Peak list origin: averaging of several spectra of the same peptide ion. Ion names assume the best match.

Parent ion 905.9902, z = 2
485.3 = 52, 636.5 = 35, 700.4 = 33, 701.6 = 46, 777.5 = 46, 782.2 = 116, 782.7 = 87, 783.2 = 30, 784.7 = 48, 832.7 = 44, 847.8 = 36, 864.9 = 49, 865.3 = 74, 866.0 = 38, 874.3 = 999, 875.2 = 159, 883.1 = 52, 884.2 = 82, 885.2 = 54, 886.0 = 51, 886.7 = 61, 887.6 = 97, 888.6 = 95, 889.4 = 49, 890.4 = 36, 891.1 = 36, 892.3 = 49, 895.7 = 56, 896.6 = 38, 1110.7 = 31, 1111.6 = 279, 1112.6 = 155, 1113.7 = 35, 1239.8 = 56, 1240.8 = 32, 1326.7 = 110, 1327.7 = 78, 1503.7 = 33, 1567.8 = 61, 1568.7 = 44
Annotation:
y6: 701.6
y10: 1111.6
y11 +K: 1239.8
y12 +S: 1326.7
y14 2+ +HV: 782.2
b4: 485.3
b6 +SK: 700.4
b10: 1110.7
b14: 1567.8
y10 isotope: 1112.6
y11 isotope: 1240.8
y12 isotope: 1327.7
b14 isotope: 1568.7
ID: TM[+15.9949]HVSKPVTITVQEPK
Posterior probability: 0.99
Modified residues: oxidation on M2
Chemical formula: C79H135N21O25S
Bonds covered: 6 of 15

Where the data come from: The sample analysed here came from Rattus norvegicus. The spectra were recorded with CID fragmentation. Fragment tolerance: 0.5 m/z.